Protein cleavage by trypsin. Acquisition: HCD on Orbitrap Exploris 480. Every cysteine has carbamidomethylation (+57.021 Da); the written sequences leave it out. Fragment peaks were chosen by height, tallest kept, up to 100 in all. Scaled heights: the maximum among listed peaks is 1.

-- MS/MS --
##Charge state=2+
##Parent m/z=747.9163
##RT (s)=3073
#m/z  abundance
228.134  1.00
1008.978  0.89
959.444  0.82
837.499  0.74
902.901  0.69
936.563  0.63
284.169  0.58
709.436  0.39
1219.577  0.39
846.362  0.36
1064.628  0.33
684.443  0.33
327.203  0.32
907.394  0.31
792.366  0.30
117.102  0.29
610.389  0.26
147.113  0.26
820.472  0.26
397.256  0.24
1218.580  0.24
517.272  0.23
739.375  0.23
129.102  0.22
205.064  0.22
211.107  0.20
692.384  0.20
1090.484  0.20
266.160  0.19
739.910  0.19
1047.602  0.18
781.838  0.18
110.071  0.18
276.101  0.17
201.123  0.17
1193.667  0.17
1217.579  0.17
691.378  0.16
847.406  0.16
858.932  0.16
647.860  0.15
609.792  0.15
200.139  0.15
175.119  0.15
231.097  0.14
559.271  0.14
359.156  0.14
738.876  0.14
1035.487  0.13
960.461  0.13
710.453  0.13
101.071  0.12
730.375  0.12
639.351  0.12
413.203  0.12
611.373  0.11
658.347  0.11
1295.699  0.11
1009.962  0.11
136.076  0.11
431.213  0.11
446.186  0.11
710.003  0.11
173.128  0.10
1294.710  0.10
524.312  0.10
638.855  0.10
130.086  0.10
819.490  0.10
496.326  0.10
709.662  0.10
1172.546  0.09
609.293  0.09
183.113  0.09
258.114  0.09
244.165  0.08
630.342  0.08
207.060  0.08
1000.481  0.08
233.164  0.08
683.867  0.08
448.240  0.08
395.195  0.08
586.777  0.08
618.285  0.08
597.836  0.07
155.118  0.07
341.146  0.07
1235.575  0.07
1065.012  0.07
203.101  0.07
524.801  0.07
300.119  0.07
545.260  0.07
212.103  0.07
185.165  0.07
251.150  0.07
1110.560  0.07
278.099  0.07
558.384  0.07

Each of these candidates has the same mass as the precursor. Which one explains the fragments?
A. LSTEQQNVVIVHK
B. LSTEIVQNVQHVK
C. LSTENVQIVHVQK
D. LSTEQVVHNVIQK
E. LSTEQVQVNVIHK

E
Matched b and y ions stand at 12 for A, 8 for B, 9 for C, 12 for D and 16 for E.

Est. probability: 99%
Annotated peaks:
y7: 837.499
y8: 936.563
y2: 284.169
y6: 709.436
y9: 1064.628
y1: 147.113
y7-NH3: 820.472
y3: 397.256
y1-H2O: 129.102
y2-H2O: 266.160
y9-NH3: 1047.602
imm. H: 110.071
b2: 201.123
y10: 1193.667
y12++: 691.378
y11++: 647.860
b5: 559.271
TEQ internal: 359.156
imm. Q: 101.071
y11-NH3++: 639.351
b4-H2O: 413.203
b6: 658.347
b4: 431.213
STEQ internal: 446.186
a2: 173.128
y11: 1294.710
y11-H2O++: 638.855
y1-NH3: 130.086
y4: 496.326
b2-H2O: 183.113
a6: 630.342
TEQ-H2O internal: 341.146
Apparently also in the isolation window: VQVILECTEHKDSGMPGTSR (3+), giving y1 175.119, b2 228.134, b3 327.203, y5 517.272, y8 792.366, y9 907.394, y10 1035.487, y11 1172.546